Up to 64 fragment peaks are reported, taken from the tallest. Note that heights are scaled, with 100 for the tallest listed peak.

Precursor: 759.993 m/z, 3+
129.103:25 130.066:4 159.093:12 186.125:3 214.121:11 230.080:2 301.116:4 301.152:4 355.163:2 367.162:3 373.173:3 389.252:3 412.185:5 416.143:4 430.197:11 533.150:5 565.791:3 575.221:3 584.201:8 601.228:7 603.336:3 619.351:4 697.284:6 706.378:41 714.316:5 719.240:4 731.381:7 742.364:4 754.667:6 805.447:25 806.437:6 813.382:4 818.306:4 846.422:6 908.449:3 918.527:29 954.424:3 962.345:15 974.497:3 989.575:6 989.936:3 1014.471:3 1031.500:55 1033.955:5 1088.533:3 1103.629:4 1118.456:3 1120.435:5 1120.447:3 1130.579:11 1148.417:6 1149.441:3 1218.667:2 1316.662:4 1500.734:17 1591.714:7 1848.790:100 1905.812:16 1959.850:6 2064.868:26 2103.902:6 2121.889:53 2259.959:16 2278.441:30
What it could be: {"[Carbamidomethyl]-VGSEPC[Carbamidomethyl]C[Carbamidomethyl]DWVGQDGAGHYVK": "probable"}
Theoretical neutral mass: 2276.9579 Da | Share of listed intensity explained: 58% | Backbone bonds with an ion: 12 of 19 | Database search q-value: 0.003 | Protein: 6-phosphogluconate dehydrogenase, decarboxylating (gnd, B2NIW1) | Measured neutral mass: 2276.957 Da | Stretches of unproven order: P5-C6, C7-D8, G14-A15, G16-K20
Marked peaks:
129.103 25 a1
130.066 4 ?
159.093 12 imm W
186.125 3 a2
214.121 11 b2
230.080 2 ?
301.116 4 GQD internal
301.152 4 b3
355.163 2 ?
367.162 3 ?
373.173 3 ?
389.252 3 ?
412.185 5 b4-H2O
416.143 4 ?
430.197 11 b4
533.150 5 PC[Carbamidomethyl]C[Carbamidomethyl]D internal
565.791 3 y11++
575.221 3 ?
584.201 8 ?
601.228 7 ?
603.336 3 y5
619.351 4 ?
697.284 6 ?
706.378 41 ?
714.316 5 ?
719.240 4 ?
731.381 7 y7
742.364 4 ?
754.667 6 ?
805.447 25 ?
806.437 6 ?
813.382 4 ?
818.306 4 PC[Carbamidomethyl]C[Carbamidomethyl]DWV internal
846.422 6 y8
908.449 3 ?
918.527 29 ?
954.424 3 ?
962.345 15 b8
974.497 3 y9
989.575 6 ?
989.936 3 ?
1014.471 3 y10-NH3
1031.500 55 y10
1033.955 5 ?
1088.533 3 ?
1103.629 4 ?
1118.456 3 ?
1120.435 5 a9
1120.447 3 ?
1130.579 11 y11
1148.417 6 b9
1149.441 3 ?
1218.667 2 ?
1316.662 4 y12
1500.734 17 ?
1591.714 7 y14
1848.790 100 y16
1905.812 16 ?
1959.850 6 y17-H2O
2064.868 26 y18
2103.902 6 y19-H2O
2121.889 53 y19
2259.959 16 ?
2278.441 30 ?

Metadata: The sample is from Diplonema papillatum. Protease: trypsin. Data were collected on LTQ Orbitrap Elite. Fragment m/z values are singly charged equivalents where a charge could be assigned, and as recorded otherwise.